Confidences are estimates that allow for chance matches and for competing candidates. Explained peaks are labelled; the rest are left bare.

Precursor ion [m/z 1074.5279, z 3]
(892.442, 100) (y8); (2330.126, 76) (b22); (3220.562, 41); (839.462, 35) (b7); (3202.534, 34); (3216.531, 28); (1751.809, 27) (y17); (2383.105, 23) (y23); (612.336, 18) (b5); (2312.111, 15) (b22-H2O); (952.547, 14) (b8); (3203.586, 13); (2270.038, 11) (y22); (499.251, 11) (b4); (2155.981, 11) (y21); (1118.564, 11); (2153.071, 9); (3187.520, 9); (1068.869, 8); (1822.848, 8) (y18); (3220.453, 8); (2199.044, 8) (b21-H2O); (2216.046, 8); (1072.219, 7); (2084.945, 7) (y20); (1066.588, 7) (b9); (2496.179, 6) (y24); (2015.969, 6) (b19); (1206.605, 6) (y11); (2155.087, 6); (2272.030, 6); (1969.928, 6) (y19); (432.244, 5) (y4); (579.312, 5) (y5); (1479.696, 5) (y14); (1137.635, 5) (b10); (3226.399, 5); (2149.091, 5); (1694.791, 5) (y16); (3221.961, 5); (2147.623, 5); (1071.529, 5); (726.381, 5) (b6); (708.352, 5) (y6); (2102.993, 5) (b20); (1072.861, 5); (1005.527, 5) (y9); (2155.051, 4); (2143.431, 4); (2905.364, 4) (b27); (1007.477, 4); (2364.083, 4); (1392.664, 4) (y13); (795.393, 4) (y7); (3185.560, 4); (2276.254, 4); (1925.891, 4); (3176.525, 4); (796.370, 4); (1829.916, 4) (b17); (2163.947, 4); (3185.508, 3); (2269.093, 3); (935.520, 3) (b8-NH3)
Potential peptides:
#1 IEQQINILNADFAGTNSDASNIPSEFDAVK, firm
Matched intensity: 63%
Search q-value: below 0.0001
Order not shown by the fragments: I1-Q4, T15-N16, D18-A19, A28-K30

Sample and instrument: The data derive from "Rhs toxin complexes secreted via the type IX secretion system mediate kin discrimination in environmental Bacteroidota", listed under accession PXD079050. Organism: Chryseobacterium nematophagum. Conditions of this sample: material: culture supernatant (secreted proteins); time: overnight culture; extract: TCA precipitation. The protease used was trypsin. The mass spectrometer was timsTOF HT.